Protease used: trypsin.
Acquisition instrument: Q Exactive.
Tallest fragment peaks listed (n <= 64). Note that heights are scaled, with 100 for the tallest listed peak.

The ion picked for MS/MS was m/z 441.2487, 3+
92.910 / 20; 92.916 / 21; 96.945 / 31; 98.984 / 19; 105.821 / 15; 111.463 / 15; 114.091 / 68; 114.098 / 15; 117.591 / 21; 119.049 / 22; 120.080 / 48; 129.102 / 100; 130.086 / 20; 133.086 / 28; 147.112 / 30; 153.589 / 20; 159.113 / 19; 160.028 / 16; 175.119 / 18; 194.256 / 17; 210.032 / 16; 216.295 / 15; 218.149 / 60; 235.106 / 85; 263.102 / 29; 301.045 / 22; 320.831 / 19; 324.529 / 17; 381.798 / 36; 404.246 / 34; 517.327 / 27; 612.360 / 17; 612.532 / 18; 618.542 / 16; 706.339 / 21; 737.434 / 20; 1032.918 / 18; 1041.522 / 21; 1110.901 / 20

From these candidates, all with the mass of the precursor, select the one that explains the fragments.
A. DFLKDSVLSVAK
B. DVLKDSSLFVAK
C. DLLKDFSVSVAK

The answer is A, DFLKDSVLSVAK.

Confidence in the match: 99%
Fragment annotation: 147.112: y1; 218.149: y2; 159.113: y3(2+); 404.246: y4; 517.327: y5; 263.102: b2; 706.339: b6; 129.102: y1-H2O; 130.086: y1-NH3; 235.106: a2; 120.080: Imm-F